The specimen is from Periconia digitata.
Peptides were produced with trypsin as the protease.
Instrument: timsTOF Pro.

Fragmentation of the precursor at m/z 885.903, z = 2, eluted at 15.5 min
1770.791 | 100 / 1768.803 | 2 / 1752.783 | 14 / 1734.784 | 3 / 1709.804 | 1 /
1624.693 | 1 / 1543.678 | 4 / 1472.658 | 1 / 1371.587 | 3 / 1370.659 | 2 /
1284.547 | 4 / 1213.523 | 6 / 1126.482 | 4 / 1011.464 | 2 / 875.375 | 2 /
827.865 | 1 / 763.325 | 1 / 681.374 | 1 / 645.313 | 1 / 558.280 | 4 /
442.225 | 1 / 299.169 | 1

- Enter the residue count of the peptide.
  The peptide has 17 residues.

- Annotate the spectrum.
  y9 at 1011.464, y10 at 1126.482, y11 at 1213.523, y12 at 1284.547, y13 at 1371.587, y14 at 1472.658, y15 at 1543.678, b3 at 299.169, b6 at 558.280, b7 at 645.313, b9 at 875.375, b16 at 1624.693, y15-H2O++ at 763.325, y16-NH3++ at 827.865, prec at 1770.791

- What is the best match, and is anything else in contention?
  VQATSASDDSETTMISK, probability 0.99

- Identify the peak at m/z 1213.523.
  m/z 1213.523 is assigned as y11, that is, the last 11 residues (SDDSETTMISK), charge 1+.